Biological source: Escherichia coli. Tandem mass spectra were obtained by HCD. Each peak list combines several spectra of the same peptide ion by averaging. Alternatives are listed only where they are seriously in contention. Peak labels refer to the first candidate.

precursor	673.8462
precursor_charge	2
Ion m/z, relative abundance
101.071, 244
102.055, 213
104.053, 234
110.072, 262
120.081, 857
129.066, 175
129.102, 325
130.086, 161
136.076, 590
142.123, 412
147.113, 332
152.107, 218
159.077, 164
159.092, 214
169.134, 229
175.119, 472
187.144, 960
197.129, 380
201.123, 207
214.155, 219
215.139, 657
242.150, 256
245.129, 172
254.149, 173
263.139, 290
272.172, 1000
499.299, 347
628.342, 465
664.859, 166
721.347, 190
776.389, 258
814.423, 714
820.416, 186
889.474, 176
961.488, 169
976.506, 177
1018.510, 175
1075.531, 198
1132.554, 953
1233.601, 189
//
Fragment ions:
mz,ion
175.12,y1
272.17,y2
499.30,y4
628.34,y5
814.42,y6
961.49,y7
1018.51,y8
1132.55,y10
1233.60,y11
215.14,b2
1075.53,b10
197.13,b2-H2O
254.15,b3-H2O
187.14,a2
159.08,int(TG)
102.06,immonium E
120.08,immonium F
159.09,immonium W
Proposed peptide: LTGGGFWENIPR 99%
Modified residues: none | Chemical formula: C62H91N17O17 | Backbone bonds with an ion: 9 of 11 | Protein: Phosphoribosylformylglycinamidine cyclo-ligase (purM, P08178) | Residues whose order the peaks leave open: N9-I10